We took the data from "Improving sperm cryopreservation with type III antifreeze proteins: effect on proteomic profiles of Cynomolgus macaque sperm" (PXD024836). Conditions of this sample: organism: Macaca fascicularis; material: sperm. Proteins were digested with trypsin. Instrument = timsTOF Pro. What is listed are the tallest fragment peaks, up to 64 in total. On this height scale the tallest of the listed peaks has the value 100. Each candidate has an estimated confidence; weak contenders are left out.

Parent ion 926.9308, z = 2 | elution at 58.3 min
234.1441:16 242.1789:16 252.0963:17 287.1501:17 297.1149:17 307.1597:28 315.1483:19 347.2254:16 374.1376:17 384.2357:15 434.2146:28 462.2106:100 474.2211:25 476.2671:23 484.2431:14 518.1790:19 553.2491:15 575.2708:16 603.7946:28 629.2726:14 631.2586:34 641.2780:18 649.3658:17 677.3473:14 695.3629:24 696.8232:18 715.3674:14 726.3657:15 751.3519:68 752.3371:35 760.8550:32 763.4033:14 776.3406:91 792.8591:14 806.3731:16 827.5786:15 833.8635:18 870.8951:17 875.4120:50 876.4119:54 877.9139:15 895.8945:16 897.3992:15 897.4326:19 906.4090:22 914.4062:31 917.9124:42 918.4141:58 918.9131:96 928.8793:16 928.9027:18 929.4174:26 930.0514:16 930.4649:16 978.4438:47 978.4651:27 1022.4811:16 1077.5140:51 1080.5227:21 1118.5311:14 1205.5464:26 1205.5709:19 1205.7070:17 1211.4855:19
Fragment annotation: 234.1441 [y2 +SK], 347.2254 [y3 +I], 476.2671 [y4 +E], 978.4438 [y8], 1077.5140 [y9 +V], 1205.5709 [y10 +Q], 462.2106 [b3 +WFQ], 776.3406 [b5 +WQ], 875.4120 [b6 +V], 751.3519 [y12-H2O++], 631.2586 [b4-NH3], 434.2146 [a3], 918.4141 [parent-NH3++], 876.4119 [b6 13C], 918.9131 [parent-NH3++ 13C]
Peptide call: WFQWQVNQMEEISK [confident, 99%]
Monoisotopic mass: 1851.8614 Da
Mass error: -7.7 ppm
Bond coverage: 7 of 13